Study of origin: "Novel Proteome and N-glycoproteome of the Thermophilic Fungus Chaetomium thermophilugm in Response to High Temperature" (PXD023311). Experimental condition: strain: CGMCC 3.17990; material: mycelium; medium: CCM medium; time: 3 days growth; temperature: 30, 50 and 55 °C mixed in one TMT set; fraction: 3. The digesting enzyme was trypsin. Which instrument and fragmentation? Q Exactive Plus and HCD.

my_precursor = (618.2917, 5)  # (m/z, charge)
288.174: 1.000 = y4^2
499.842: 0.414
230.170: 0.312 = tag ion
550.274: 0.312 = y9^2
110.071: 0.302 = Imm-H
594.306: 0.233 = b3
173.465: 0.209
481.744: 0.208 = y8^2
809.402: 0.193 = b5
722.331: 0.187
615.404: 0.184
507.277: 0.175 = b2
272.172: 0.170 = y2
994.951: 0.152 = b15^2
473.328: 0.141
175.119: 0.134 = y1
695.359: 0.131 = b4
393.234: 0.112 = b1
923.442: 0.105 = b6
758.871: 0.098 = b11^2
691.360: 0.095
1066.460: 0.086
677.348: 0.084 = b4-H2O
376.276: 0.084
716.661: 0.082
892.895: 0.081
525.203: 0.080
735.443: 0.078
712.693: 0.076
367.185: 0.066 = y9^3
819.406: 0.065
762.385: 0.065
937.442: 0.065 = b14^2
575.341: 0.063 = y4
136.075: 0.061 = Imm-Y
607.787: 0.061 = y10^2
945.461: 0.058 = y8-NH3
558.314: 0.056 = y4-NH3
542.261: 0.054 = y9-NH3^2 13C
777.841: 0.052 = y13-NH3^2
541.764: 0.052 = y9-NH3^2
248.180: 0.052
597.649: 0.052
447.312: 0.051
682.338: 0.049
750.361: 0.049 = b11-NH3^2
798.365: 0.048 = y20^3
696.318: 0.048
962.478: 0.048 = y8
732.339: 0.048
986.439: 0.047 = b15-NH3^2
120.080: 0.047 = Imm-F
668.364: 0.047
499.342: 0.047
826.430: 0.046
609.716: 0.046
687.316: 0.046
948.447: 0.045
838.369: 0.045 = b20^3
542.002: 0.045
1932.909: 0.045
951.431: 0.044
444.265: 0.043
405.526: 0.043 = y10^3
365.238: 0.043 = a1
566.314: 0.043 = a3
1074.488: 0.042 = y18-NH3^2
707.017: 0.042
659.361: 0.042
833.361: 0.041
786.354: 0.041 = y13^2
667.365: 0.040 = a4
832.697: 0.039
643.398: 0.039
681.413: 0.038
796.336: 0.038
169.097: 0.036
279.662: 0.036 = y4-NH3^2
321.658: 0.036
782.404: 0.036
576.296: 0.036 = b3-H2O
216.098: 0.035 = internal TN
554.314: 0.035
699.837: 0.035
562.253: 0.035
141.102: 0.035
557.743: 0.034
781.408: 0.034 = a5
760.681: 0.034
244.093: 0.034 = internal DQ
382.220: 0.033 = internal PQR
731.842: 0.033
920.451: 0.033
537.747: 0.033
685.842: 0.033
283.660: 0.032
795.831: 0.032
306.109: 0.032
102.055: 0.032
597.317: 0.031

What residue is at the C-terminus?
That is arginine (R).

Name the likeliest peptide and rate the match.
- [+229.1629]-YNSTNNPQRPDQNDDHGSQDFRPR (prob. 99%)

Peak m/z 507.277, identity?
The peak at m/z 507.277 is the ion b2, which here means the first 2 residues (YN), charge 1+.

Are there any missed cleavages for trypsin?
Missed cleavages: none.

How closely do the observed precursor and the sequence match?
That is an error of +2.6 ppm, since the calculated m/z is 618.2901.

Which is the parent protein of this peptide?
Mitochondrial respiratory chain complexes assembly protein rca1-like protein (CTHT_0029080, G0S820, Chaetomium thermophilum), residues 46 to 69.